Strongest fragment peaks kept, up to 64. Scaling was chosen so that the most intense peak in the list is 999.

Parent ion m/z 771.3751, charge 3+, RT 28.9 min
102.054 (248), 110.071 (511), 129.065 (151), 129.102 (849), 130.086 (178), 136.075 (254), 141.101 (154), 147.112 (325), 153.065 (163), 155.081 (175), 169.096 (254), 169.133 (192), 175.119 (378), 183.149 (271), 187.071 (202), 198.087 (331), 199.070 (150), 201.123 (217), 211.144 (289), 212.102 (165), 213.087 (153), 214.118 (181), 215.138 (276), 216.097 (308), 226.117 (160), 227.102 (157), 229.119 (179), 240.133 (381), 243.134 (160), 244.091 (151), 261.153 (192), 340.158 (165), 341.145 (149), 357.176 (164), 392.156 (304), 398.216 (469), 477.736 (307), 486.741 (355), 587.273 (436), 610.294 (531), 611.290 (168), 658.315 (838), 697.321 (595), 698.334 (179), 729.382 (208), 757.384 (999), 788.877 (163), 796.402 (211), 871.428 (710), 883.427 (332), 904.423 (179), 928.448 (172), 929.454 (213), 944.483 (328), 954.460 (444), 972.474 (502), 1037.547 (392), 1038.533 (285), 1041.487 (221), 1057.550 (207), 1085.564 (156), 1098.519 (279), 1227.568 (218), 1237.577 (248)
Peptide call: RLDSDAVNTIESQSVSPDHNK
Estimated probability: 0.99
Molecular formula: C94H154N30O38
Monoisotopic mass: 2311.1040 Da
Error: -0.2 ppm
Matched intensity: 65%
Bonds covered: 14 of 20
Identified fragments:
102.054 248 imm(E)
110.071 511 imm(H)
129.065 151 unknown
129.102 849 y1-18
130.086 178 y1-17
136.075 254 unknown
141.101 154 unknown
147.112 325 y1
153.065 163 unknown
155.081 175 unknown
169.096 254 unknown
169.133 192 unknown
175.119 378 unknown
183.149 271 unknown
187.071 202 int. DA
198.087 331 int. NT-18
199.070 150 unknown
201.123 217 int. LD-28
211.144 289 unknown
212.102 165 unknown
213.087 153 int. PD
214.118 181 int. VN
215.138 276 int. TI
216.097 308 int. NT
226.117 160 unknown
227.102 157 unknown
229.119 179 int. LD
240.133 381 unknown
243.134 160 int. IE
244.091 151 unknown
261.153 192 y2
340.158 165 y6-18^2
341.145 149 unknown
357.176 164 unknown
392.156 304 unknown
398.216 469 y3
477.736 307 b9-18^2
486.741 355 b9^2
587.273 436 b5
610.294 531 y5
611.290 168 unknown
658.315 838 b6
697.321 595 y6
698.334 179 unknown
729.382 208 unknown
757.384 999 b7
788.877 163 unknown
796.402 211 y7
871.428 710 b8
883.427 332 y8
904.423 179 unknown
928.448 172 unknown
929.454 213 unknown
944.483 328 a9
954.460 444 b9-18
972.474 502 b9
1037.547 392 unknown
1038.533 285 unknown
1041.487 221 unknown
1057.550 207 unknown
1085.564 156 b10
1098.519 279 y10
1227.568 218 y11
1237.577 248 unknown

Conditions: Recorded for this sample: run type: standard. Precursors were fragmented using HCD. No biological sample was used; the peptides were synthesised.